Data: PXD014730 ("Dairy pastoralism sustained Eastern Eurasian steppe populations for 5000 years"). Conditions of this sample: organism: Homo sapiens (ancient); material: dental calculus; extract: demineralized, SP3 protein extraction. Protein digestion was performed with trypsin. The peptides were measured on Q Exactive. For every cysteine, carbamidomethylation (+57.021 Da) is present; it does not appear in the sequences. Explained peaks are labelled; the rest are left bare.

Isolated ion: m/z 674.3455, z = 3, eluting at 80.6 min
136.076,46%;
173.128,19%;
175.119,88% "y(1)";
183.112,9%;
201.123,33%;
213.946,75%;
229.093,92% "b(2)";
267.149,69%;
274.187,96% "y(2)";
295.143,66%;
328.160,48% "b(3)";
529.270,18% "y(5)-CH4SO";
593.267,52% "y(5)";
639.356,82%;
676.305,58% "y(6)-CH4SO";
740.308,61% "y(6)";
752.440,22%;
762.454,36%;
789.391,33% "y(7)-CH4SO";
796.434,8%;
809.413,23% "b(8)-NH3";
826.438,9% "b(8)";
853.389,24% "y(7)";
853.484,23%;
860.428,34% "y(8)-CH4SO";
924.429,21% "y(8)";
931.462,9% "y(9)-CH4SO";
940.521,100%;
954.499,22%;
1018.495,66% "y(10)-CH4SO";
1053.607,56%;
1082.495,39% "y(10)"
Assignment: NNVANSLLISAALM[Oxidation]GM[Oxidation]DVR
Probability: 0.99
Modifications: oxidation on M14 and oxidation on M16
Precursor mass error: +3.2 ppm
Intensity explained: 54%
Backbone bonds with an ion: 10 of 18
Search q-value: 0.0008